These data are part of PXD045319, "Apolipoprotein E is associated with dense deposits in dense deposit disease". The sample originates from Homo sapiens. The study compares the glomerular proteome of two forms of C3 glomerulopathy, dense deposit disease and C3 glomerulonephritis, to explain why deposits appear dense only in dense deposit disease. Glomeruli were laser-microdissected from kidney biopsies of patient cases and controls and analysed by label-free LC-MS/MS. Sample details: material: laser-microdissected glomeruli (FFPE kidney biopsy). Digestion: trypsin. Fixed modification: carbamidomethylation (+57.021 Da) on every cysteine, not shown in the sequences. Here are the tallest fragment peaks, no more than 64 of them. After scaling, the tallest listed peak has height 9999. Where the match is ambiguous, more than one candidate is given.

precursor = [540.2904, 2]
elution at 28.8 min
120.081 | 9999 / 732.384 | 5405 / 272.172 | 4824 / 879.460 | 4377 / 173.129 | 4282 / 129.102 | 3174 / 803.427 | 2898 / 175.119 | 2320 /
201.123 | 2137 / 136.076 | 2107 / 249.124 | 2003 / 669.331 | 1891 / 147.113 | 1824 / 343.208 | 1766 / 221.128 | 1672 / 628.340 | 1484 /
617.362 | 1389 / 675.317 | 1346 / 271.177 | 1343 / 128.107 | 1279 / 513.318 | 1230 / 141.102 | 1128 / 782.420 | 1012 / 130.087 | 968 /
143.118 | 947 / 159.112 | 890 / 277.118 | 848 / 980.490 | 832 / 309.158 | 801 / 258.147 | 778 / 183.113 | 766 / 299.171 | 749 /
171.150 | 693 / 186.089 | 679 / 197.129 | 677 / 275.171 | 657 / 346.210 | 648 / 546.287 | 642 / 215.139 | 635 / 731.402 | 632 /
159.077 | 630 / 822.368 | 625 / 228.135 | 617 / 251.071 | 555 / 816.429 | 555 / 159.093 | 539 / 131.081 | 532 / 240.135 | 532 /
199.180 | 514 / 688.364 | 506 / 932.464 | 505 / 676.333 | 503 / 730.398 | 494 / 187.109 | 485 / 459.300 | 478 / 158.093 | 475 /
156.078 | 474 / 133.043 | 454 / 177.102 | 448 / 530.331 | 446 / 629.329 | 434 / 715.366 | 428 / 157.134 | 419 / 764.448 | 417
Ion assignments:
  147.113 y1 +K
  275.171 y2 +Q
  346.210 y3 +A
  459.300 y4 +L
  530.331 y5 +A
  617.362 y6 +S
  732.384 y7 +N[Deamidated]
  879.460 y8 +F
  980.490 y9 +T
  201.123 b2 +VT
  129.102 y1-H2O
  130.087 y1-NH3
  258.147 y2-NH3
  715.366 y7-NH3
  183.113 b2-H2O
  173.129 a2
  131.081 internal SA-CO
  159.077 internal SA
  221.128 internal TF-CO
  249.124 internal TF
  120.081 immonium F
Matches:
1. VTFN[Deamidated]SALAQK (prob. 98%)
Formula: C48H78N12O16; Monoisotopic mass: 1078.5659 Da; Matched intensity: 51%; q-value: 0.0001